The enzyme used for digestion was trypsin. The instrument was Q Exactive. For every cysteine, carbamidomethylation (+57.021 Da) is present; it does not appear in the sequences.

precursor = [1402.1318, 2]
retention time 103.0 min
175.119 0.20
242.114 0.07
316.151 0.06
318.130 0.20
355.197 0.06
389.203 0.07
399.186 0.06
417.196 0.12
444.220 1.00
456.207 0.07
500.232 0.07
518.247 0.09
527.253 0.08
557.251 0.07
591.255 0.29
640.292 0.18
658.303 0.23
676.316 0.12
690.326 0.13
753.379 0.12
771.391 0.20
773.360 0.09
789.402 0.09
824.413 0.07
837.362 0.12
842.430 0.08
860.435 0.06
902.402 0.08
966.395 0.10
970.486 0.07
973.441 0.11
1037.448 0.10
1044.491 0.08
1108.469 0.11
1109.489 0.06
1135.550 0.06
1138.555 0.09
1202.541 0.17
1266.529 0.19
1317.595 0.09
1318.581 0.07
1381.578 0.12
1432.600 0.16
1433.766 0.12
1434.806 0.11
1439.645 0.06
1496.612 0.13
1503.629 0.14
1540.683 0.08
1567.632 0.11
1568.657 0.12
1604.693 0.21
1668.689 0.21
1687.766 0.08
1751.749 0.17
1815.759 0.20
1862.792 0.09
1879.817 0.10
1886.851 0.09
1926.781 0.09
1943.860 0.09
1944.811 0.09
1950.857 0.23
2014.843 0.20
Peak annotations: 175.119 y1 | 444.220 y4 | 1567.632 y15 | 1668.689 y16 | 1815.759 y17 | 2014.843 y19 | 318.130 b3 | 417.196 b4 | 518.247 b5 | 676.316 b7 | 789.402 b8 | 860.435 b9 | 1135.550 b11 | 1926.781 y18-NH3 | 399.186 b4-H2O | 500.232 b5-H2O | 557.251 b6-H2O | 658.303 b7-H2O | 771.391 b8-H2O | 842.430 b9-H2O | 970.486 b10-H2O | 389.203 a4 | 316.151 internal TDV
Peptide: TTDVTGTIAQFTSDDGSTAEMVMPGDR - fairly confident
PTMs: none | Calculated monoisotopic mass: 2802.2324 Da | Intensity explained: 44% | Backbone bonds with an ion: 11 of 26 | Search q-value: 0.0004 | Observed mass: 2802.249 Da | Residues the ladder does not order: T1-D3, G6-T7, S13-M23, P24-D26